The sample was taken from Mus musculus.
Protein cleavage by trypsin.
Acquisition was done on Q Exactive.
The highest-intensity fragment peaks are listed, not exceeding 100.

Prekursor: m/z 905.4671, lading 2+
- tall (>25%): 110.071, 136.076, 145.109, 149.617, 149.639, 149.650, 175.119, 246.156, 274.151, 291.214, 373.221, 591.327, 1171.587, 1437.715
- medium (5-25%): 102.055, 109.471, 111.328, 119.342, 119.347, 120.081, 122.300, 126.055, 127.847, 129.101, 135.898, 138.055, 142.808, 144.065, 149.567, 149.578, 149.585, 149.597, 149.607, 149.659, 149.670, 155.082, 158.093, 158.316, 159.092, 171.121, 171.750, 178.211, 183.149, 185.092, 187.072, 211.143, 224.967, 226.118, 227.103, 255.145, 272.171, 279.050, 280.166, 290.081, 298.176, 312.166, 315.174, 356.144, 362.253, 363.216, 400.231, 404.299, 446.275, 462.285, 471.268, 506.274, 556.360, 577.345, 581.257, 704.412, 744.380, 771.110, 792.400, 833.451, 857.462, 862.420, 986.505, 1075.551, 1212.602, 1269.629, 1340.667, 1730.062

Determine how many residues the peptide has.
Length: 16 residues.

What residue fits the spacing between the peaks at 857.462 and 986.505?
Gap: 129.043 | Match: glutamate (E) | Residue mass: 129.043

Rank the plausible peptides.
(+144.10)-EVPAGPEELSWAAGPR
Assignment confidence: 99%

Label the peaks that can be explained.
274.151: b1
246.156: a1
145.109: whole tag
1437.715: y14
175.119: y1
373.221: b2
1212.602: y11
255.145: y2-NH3
1269.629: y12
986.505: y9
744.380: y7
857.462: y8
356.144: internal PEE
226.118: internal PAG
1340.667: y13
581.257: internal PAGPEE
471.268: y5
312.166: y3-NH3
159.092: imm(W)
400.231: y4
272.171: y2
158.093: y1-NH3
102.055: imm(E)

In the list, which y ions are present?
y1, y2, y4, y5, y7, y8, y9, y11, y12, y13 and y14.

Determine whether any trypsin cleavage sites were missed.
Count: 0.